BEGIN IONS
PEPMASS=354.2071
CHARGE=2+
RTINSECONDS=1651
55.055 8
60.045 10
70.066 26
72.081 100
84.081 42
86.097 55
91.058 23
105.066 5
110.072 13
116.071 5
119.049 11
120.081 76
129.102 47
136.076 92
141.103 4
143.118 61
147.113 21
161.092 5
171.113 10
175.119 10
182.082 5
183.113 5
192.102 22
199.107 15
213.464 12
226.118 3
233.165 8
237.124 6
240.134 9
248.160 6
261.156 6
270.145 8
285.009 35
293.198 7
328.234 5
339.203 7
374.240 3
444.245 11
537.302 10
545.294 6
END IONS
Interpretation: GLYGGLK
Confidence: 0.35
Measured neutral mass: 706.400 Da
Annotated peaks: 147.113 = y1, 374.240 = y4, 537.302 = y5, 171.113 = b2, 129.102 = y1-H2O, 143.118 = a2, 84.081 = immonium K-NH3, 86.097 = immonium L/I, 136.076 = immonium Y

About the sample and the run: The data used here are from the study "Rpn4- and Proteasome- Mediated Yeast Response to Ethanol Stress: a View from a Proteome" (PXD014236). The specimen is from Saccharomyces cerevisiae. Baker's yeast strains (wild type, RPN4 deletion, and reduced-proteasome PRE1 promoter mutant) were exposed briefly to ethanol. The proteomes were compared to see how the ubiquitin-proteasome system and Rpn4 shape the ethanol stress response. Recorded for this sample: medium: YPD. For digestion, trypsin was used. The instrument in this experiment was Q Exactive HF.